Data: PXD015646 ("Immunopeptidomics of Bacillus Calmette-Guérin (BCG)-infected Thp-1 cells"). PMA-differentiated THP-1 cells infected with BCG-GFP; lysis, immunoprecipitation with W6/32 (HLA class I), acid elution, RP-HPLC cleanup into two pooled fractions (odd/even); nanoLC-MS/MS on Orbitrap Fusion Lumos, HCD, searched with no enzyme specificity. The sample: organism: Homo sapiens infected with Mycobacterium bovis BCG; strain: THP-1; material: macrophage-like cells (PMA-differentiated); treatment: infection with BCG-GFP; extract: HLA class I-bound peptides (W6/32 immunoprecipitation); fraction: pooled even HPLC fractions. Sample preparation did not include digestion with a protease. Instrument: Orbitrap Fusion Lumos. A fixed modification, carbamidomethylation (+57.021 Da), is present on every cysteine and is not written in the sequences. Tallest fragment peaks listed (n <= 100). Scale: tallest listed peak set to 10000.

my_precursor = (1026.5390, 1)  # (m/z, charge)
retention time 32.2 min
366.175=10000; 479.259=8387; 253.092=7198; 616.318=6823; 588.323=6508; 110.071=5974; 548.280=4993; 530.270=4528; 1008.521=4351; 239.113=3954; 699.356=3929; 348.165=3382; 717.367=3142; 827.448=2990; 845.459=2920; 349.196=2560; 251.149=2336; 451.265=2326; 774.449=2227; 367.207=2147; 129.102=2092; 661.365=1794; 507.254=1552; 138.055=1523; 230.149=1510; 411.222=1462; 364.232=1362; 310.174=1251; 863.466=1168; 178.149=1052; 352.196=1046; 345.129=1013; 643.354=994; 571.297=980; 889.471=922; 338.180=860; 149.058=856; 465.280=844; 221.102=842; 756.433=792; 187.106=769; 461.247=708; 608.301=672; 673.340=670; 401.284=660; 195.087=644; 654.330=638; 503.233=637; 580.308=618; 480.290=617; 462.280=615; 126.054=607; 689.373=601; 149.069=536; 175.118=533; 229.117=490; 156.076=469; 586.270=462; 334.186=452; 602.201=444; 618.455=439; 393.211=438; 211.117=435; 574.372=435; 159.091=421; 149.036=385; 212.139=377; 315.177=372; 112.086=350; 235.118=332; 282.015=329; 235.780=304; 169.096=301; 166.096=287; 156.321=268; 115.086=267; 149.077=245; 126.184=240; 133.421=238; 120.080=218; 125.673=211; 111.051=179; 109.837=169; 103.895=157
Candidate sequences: {"HDILHTKY": "99%"}
Mods: none
Elemental formula: C47H71N13O13
Calculated mass: 1025.5294 Da
Error: +2.2 ppm
Backbone bonds with an ion: 7 of 7
Protein: Piezo-type mechanosensitive ion channel component 1 (PIEZO1, Q92508)
Residues: 1947-1954
Residues the ladder does not order: none
Annotation:
| m/z | ion |
|---|---|
| 366.175 | b3 |
| 479.259 | b4 |
| 253.092 | b2 |
| 616.318 | b5 |
| 588.323 | a5 |
| 110.071 | imm H |
| 548.280 | y4 |
| 530.270 | y4-H2O |
| 1008.521 | precursor-H2O |
| 239.113 | int. HT |
| 699.356 | b6-H2O |
| 717.367 | b6 |
| 827.448 | b7-H2O |
| 845.459 | b7 |
| 349.196 | int. HTK-H2O |
| 251.149 | int. LH |
| 451.265 | a4 |
| 774.449 | y6 |
| 367.207 | int. HTK |
| 661.365 | y5 |
| 230.149 | int. TK |
| 411.222 | y3 |
| 364.232 | int. ILH |
| 310.174 | y2 |
| 352.196 | int. LHT |
| 643.354 | y5-H2O |
| 889.471 | y7 |
| 338.180 | a3 |
| 465.280 | int. ILHT |
| 221.102 | int. HT-H2O |
| 756.433 | y6-H2O |
| 461.247 | b4-H2O |
| 480.290 | int. LHTK |
| 689.373 | a6 |
| 229.117 | int. DI |
| 334.186 | int. LHT-H2O |
| 393.211 | y3-H2O |
| 211.117 | int. HT-CO |
| 212.139 | int. TK-H2O |